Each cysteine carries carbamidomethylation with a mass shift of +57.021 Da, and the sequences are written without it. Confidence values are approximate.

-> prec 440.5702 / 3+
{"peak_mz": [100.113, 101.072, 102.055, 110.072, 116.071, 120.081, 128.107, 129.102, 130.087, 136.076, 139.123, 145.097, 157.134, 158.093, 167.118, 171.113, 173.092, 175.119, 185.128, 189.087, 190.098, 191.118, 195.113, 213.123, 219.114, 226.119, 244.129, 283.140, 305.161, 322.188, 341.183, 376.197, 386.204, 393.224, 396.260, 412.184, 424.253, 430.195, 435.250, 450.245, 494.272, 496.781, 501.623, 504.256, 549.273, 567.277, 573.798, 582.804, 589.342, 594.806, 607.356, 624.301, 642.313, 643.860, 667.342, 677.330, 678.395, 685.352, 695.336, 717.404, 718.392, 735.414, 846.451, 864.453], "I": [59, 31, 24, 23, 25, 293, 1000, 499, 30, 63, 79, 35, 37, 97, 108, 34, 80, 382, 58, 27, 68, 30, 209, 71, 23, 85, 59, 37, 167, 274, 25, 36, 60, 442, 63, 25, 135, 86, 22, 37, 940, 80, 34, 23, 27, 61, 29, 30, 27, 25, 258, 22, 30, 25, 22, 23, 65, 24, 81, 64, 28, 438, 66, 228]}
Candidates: {"(+42.01)-IGDKEGALTAFR": 0.90}
Calculated monoisotopic mass: 1318.6881 Da
Matched intensity: 77%
Cleavages seen: 11 of 11
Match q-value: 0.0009
Measured neutral mass: 1318.689 Da
Order taken from the database: none
Annotation:
- y1, 175.12
- y2, 322.19
- y3, 393.22
- y4, 494.27
- y5, 607.36
- y6, 678.40
- y7, 735.41
- y8, 864.45
- y9++, 496.78
- y11++, 582.80
- b2, 213.12
- b6, 642.31
- y1-NH3, 158.09
- y2-NH3, 305.16
- y3-NH3, 376.20
- y5-H2O, 589.34
- y7-H2O, 717.40
- y7-NH3, 718.39
- y8-H2O, 846.45
- y11-H2O++, 573.80
- b2-H2O, 195.11
- b5-H2O, 567.28
- b6-H2O, 624.30
- b7-H2O, 695.34
- a1, 128.11
- a2, 185.13
- internal-TA-CO, 145.10
- internal-TA, 173.09
- internal-AF-CO, 191.12
- internal-AF, 219.11
- internal-DK, 244.13
- internal-KEGA, 386.20
- internal-GDKE, 430.20
- imm. E, 102.06
- imm. F, 120.08

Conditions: Sample source (organism): Homo sapiens. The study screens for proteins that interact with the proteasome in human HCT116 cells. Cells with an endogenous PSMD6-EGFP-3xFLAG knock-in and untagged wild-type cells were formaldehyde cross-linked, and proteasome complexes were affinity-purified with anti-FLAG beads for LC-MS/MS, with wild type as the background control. Sample details: strain: HCT116; material: cells; genotype: PSMD6-EGFP-3xFLAG knock-in (homozygous); treatment: formaldehyde cross-linking 0.2%; extract: anti-FLAG pull-down, FLAG peptide elution. The peptides come from proteins digested with trypsin. The instrument was Q Exactive, and the fragmentation method was HCD.